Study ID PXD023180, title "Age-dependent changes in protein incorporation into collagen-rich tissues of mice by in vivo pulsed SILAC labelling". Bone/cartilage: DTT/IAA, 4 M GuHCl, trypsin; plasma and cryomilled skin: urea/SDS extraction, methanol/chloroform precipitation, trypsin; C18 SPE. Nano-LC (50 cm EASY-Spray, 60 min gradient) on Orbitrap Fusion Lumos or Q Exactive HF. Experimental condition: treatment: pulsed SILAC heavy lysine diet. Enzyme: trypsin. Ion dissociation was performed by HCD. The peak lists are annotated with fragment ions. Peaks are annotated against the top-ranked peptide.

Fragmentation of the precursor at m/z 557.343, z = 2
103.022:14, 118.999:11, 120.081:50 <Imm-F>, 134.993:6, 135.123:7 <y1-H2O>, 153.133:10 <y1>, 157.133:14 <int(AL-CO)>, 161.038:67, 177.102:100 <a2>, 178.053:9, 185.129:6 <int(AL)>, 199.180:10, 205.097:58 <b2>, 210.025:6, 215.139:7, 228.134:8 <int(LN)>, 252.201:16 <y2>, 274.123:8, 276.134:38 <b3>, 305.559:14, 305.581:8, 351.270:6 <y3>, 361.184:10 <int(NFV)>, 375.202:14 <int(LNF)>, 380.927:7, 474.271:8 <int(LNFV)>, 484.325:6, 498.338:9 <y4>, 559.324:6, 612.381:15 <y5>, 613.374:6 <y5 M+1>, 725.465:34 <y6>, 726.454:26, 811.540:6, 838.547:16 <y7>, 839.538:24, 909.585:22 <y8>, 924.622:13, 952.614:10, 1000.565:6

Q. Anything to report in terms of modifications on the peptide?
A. The answer is yes: a heavy SILAC label on K10.

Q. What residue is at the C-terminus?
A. That is lysine (K).

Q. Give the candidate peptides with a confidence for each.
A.
1. GFALLNFVVK[Label:13C(6)] - 99%

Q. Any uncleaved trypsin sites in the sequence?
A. No, none.

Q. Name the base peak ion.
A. m/z 177.102 is identified as a2, representing the first 2 residues (GF), charge 1+, minus CO.

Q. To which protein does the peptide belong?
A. Procollagen-lysine,2-oxoglutarate 5-dioxygenase 2 (Plod2, Q9R0B9), residues 645 to 654.